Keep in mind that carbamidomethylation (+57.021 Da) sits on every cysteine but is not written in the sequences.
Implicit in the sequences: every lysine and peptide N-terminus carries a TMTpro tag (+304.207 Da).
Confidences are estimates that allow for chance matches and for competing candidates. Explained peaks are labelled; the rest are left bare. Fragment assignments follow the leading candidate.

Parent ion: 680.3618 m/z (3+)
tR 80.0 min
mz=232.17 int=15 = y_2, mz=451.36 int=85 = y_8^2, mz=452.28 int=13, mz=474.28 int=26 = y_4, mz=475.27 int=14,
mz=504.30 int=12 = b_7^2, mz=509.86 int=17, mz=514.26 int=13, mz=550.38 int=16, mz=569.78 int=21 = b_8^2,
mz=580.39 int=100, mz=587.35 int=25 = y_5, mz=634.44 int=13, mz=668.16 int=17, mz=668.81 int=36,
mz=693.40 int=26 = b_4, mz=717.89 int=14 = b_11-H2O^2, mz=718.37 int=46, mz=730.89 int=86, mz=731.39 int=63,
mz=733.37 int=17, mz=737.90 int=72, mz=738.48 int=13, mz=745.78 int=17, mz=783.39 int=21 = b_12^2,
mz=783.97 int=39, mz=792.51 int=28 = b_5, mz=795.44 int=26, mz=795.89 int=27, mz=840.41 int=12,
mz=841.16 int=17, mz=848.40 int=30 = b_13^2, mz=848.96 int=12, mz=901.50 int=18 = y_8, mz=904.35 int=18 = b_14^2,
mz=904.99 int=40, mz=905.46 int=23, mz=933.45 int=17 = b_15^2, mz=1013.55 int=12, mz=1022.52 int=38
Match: TESAVSQMQSVIELGR
Estimated confidence: 0.90
Monoisotopic mass: 2038.0689 Da; Cleavages seen: 9 of 15; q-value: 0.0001; Source protein: Isoleucine--tRNA ligase, cytoplasmic (IARS1, P41252); Position in protein: 818-833; Taxon: Homo sapiens; Measured neutral mass: 2038.064 Da

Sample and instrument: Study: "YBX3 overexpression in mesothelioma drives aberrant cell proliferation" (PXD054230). The sample was taken from Homo sapiens. Conditions of this sample: material: cultured cells; mixed conditions: mesothelioma patient-derived cell lines 7T, 8T, 13T and healthy primary control cells. Enzymatic digestion was performed using trypsin. The mass spectrometer used was Orbitrap Fusion Lumos, with CID as the fragmentation method. The fragment scans are low resolution (about ±0.5 m/z).